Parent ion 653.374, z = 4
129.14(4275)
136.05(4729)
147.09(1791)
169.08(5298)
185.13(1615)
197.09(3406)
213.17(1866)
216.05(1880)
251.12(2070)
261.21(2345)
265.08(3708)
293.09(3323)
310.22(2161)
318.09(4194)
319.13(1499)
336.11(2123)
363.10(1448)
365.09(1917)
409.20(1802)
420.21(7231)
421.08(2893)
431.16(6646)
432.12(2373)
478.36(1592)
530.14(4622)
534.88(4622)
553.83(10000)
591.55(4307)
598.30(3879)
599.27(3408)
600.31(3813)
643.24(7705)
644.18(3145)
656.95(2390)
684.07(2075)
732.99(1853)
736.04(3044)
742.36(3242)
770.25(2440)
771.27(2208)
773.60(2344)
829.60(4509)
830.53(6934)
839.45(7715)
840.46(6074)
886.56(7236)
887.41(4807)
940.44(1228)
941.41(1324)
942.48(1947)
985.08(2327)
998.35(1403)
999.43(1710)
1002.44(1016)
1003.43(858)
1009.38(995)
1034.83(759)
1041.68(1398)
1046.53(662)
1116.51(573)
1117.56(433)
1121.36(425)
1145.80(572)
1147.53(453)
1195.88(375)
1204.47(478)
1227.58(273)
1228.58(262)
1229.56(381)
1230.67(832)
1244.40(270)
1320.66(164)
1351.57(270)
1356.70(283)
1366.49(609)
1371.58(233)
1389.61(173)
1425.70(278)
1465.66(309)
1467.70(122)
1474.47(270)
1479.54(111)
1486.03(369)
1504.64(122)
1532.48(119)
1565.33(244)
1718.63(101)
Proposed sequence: YELHNLLDKPQLHGIPVLVLGNK
Estimated probability: 99%
Matched intensity: 55%
Cleavages seen: 17 of 22
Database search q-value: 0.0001
Observed mass: 2609.467 Da
Matched peaks:
y1 147.09
y2 261.21
y3 318.09
y4 431.16
y4++ 216.05
y5 530.14
y6 643.24
y7 742.36
y8 839.45
y8++ 420.21
y19++ 1034.83
y20+++ 736.04
y21+++ 773.60
b2 293.09
b6 770.25
b8 998.35
b11 1351.57
b12++ 732.99
b13+++ 534.88
b14++ 829.60
b14+++ 553.83
b15++ 886.56
b15+++ 591.55
b17+++ 656.95
b20++ 1147.53
a2 265.08
imm Y 136.05
y4 M+1 432.12
y6 M+1 644.18

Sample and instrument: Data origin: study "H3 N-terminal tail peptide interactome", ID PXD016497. Derived from Xenopus laevis. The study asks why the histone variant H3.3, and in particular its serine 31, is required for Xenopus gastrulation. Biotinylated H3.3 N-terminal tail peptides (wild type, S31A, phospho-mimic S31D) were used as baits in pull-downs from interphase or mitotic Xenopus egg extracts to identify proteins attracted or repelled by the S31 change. The digest was prepared with trypsin. Acquired on Orbitrap Fusion with HCD. Expect fragment mass errors of up to 0.5 m/z.